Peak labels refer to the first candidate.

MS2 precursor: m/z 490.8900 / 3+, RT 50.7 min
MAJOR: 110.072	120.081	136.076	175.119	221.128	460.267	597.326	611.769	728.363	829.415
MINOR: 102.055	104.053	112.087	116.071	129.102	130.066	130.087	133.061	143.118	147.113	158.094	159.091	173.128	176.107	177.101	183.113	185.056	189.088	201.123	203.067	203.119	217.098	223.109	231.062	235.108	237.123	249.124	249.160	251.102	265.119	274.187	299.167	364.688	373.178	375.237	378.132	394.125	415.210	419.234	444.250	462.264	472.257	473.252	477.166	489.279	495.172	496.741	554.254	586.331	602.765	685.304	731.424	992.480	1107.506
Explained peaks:
| m/z | ion |
|---|---|
| 175.119 | y1 +R |
| 274.187 | y2 +V |
| 460.267 | y3 +W |
| 597.326 | y4 +H |
| 299.167 | y4^2 |
| 728.363 | y5 +M |
| 364.688 | y5^2 |
| 829.415 | y6 +T |
| 415.210 | y6^2 |
| 992.480 | y7 +Y |
| 496.741 | y7^2 |
| 1107.506 | y8 +D |
| 554.254 | y8^2 |
| 611.769 | y9^2 +D |
| 685.304 | y10^2 +F |
| 249.124 | b2 +TF |
| 158.094 | y1-NH3 |
| 602.765 | y9-H2O^2 |
| 221.128 | a2 |
| 203.067 | int(DD-CO) |
| 231.062 | int(DD) |
| 237.123 | int(YT-CO) |
| 265.119 | int(YT) |
| 378.132 | int(FDD) |
| 394.125 | int(DDY) |
| 495.172 | int(DDYT) |
| 104.053 | Imm-M |
| 110.072 | Imm-H |
| 112.087 | Imm-R-NH3 |
| 120.081 | Imm-F |
| 136.076 | Imm-Y |
| 159.091 | Imm-W |
Possible identities:
1. TFDDYTMHWVR - 90%
PTMs: none
Calculated mass: 1469.6398 Da
Precursor error: +5.7 ppm
Cleavages seen: 10 of 10
Organism: Homo sapiens
Residues whose order the peaks leave open: none

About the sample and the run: Taxonomy: Homo sapiens. The peptide ions were fragmented by HCD.